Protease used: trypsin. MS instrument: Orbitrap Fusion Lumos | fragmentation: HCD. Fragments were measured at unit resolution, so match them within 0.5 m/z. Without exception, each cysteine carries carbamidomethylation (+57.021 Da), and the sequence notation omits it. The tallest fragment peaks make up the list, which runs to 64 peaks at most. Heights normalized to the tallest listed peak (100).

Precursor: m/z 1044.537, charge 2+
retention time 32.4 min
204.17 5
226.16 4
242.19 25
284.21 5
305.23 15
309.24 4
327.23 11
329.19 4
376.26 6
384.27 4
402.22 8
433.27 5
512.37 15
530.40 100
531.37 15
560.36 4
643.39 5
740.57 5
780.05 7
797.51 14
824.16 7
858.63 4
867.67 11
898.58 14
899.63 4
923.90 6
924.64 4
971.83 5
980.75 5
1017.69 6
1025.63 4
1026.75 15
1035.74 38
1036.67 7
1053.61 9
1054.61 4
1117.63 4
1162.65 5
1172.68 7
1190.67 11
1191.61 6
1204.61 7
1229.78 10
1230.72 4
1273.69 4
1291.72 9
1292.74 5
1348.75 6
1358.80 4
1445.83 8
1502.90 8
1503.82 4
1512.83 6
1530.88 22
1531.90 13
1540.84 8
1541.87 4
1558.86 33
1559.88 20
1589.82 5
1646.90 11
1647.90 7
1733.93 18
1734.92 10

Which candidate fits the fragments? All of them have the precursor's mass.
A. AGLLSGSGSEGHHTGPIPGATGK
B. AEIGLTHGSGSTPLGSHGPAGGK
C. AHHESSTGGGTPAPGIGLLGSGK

Choice A (AGLLSGSGSEGHHTGPIPGATGK). Looking at matched b and y ions, we get 30 for A, 4 for B and 6 for C.

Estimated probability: 99%
What each peak is:
- y2, 204.17
- b3, 242.19
- y3, 305.23
- a4, 327.23
- y4, 376.26
- y5, 433.27
- y6-H2O, 512.37
- y6, 530.40
- y6 isotope, 531.37
- y8, 740.57
- b17²⁺, 780.05
- y9, 797.51
- y18²⁺, 824.16
- y19-H2O²⁺, 858.63
- y19²⁺, 867.67
- y10, 898.58
- y10 isotope, 899.63
- y21²⁺, 980.75
- y11-H2O, 1017.69
- a12, 1025.63
- b12, 1053.61
- b12 isotope, 1054.61
- a13, 1162.65
- b13, 1190.67
- b13 isotope, 1191.61
- y13, 1229.78
- y13 isotope, 1230.72
- b14-H2O, 1273.69
- b14, 1291.72
- b14 isotope, 1292.74
- b15, 1348.75
- y14, 1358.80
- y16, 1502.90
- y16 isotope, 1503.82
- a17, 1530.88
- b17-H2O, 1540.84
- b17, 1558.86
- b17 isotope, 1559.88
- y17, 1589.82
- y18, 1646.90
- y18 isotope, 1647.90
- y19, 1733.93
- y19 isotope, 1734.92